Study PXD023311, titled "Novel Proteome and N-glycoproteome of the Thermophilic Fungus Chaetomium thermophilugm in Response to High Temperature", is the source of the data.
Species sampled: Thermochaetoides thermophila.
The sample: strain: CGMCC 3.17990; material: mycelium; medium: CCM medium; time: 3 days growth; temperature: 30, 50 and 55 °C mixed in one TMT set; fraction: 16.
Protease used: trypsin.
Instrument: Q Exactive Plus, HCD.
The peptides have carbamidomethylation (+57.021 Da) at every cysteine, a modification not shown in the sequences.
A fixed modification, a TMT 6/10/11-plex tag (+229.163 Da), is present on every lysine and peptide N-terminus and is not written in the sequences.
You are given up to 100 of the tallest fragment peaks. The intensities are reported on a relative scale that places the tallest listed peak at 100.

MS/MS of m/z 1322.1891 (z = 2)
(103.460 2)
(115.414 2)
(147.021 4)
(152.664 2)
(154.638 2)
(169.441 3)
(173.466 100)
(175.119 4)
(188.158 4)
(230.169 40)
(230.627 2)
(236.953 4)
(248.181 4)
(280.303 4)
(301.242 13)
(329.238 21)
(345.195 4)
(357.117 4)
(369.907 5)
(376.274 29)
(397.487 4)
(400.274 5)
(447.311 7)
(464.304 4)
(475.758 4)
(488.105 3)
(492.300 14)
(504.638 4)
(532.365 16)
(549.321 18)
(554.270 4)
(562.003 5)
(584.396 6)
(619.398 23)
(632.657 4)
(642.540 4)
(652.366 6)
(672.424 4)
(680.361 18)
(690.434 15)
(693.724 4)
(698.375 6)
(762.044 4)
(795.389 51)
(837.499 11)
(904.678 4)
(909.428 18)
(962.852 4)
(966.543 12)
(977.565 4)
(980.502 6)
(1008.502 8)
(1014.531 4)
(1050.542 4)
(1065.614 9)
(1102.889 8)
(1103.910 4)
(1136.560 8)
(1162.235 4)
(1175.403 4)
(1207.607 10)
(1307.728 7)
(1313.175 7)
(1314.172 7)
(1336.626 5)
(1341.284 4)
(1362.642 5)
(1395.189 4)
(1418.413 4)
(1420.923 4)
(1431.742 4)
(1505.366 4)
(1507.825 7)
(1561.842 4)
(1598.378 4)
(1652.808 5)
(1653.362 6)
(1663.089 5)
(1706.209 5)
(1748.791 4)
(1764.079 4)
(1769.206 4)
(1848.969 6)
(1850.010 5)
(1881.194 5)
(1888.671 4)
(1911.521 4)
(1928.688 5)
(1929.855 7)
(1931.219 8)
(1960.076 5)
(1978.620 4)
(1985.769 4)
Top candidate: VYGMN(+0.98)NVQAEELVEFASGVK (0.98)
Elemental formula: C112[13C]8H189N25[15N]2O37S | Theoretical neutral mass: 2642.3667 Da | Mass error: -1.2 ppm | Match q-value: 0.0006 | From protein: ATP synthase subunit alpha (CTHT_0073120, G0SHR7) | Residues: 82-101 | Taxon: Chaetomium thermophilum
Peaks accounted for:
230.169: cleaved tag
301.242: a(1)
329.238: b(1)
376.274: y(1)
464.304: a(2)
492.300: b(2)
532.365: y(3)
549.321: b(3)
619.398: y(4)
652.366: a(4)
672.424: y(5)-H2O
680.361: b(4)
690.434: y(5)
795.389: b(5)
837.499: y(6)
909.428: b(6)
966.543: y(7)
980.502: a(7)
1008.502: b(7)
1065.614: y(8)
1136.560: b(8)
1207.607: b(9)
1307.728: y(10)
1313.175: parent-H2O++
1336.626: b(10)
1507.825: y(12)
1848.969: y(15)